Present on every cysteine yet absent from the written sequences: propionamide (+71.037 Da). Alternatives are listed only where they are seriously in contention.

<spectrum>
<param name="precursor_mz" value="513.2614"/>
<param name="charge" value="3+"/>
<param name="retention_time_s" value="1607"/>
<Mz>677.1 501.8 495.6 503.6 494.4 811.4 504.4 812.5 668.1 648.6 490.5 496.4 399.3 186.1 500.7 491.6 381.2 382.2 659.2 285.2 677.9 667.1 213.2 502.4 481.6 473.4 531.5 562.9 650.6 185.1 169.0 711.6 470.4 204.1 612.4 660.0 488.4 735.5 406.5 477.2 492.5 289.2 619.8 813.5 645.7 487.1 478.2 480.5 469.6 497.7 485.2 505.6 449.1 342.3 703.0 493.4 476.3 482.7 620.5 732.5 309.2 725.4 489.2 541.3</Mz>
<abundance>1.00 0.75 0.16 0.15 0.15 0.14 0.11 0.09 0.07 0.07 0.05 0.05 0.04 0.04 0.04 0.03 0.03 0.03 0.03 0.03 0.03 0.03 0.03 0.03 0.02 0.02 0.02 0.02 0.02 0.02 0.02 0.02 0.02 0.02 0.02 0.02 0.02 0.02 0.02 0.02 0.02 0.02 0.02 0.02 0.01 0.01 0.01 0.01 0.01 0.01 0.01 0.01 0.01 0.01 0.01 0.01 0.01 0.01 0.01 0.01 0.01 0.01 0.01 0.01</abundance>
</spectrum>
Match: GQGGNNAGHTLVVEGK (high, 99%)
Mods: none
Elemental formula: C63H104N22O23
Calculated mass: 1536.7645 Da
Error: -1.4 ppm
Share of listed intensity explained: 37%
Bond coverage: 4 of 15
Source protein: Adenylosuccinate synthetase (purA, Q181Q7)
Species: Clostridioides difficile
Precursor neutral mass: 1536.762 Da
Order not fixed by the main ion series: G4-N5, N6-K16
Peak assignments:
494.4	y15^3
495.6	b11-H2O^2 or b11-NH3^2
562.9	y11^2
648.6	y13^2
677.1	y14^2

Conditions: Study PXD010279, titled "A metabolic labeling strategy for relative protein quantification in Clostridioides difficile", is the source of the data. Sample from Clostridioides difficile 630. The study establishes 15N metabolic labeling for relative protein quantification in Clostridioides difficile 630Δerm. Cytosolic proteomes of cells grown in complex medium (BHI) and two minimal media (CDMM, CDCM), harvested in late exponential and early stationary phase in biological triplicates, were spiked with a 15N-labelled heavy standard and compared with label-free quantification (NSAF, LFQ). Recorded for this sample: strain: 630Δerm; material: cells; extract: cytosolic protein fraction; medium: brain heart infusion (BHI) complex medium; time: late exponential phase; internal standard: 15N-labelled cells grown on 15N-CDCM. Protease: trypsin. Spectra were acquired by CID fragmentation; the instrument was LTQ Orbitrap Velos. MS2 resolution: low (0.5 m/z tolerance).